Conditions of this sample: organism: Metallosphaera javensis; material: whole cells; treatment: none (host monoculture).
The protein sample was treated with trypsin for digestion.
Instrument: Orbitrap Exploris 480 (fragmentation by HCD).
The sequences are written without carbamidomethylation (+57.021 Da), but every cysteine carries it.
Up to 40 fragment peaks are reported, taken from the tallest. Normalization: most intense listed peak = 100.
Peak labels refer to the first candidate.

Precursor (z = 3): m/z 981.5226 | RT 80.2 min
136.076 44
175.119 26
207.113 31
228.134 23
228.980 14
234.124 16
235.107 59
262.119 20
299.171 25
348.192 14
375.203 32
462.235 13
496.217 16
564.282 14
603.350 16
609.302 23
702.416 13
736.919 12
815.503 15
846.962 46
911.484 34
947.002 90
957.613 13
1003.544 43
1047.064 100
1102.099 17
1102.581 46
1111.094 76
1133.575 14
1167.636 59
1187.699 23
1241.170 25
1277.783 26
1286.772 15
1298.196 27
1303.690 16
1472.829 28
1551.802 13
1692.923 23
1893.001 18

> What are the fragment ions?
175.119 y1 | 603.350 y5 | 702.416 y6 | 815.503 y7 | 957.613 y8 | 1187.699 y10 | 1286.772 y11 | 1472.829 y13 | 736.919 y13^2 | 1692.923 y15 | 846.962 y15^2 | 911.484 y16^2 | 1893.001 y17 | 947.002 y17^2 | 1003.544 y18^2 | 1047.064 y19^2 | 1111.094 y20^2 | 1167.636 y21^2 | 1241.170 y22^2 | 1298.196 y23^2 | 235.107 b2 | 348.192 b3 | 462.235 b4 | 609.302 b5 | 1102.099 y20-H2O^2 | 1102.581 y20-NH3^2 | 207.113 a2 | 228.134 IN internal | 234.124 NF-CO internal | 262.119 NF internal | 299.171 AIN internal | 375.203 INF internal | 136.076 Y immonium

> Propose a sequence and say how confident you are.
YAINFLQSIAEGYGEVTEK[+14.0157]LVSELVR, probability 90%

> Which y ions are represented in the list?
y1, y5, y6, y7, y8, y10, y11, y13, y15, y16, y17, y18, y19, y20, y21, y22 and y23.

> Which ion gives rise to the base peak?
What appears at m/z 1047.064 is y19^2, namely the last 19 residues (SIAEGYGEVTEKLVSELVR), charge 2+.

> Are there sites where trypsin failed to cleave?
Missed cleavages: none.

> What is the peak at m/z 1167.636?
The annotation at m/z 1167.636 is y21^2, which stands for the last 21 residues (LQSIAEGYGEVTEKLVSELVR), charge 2+.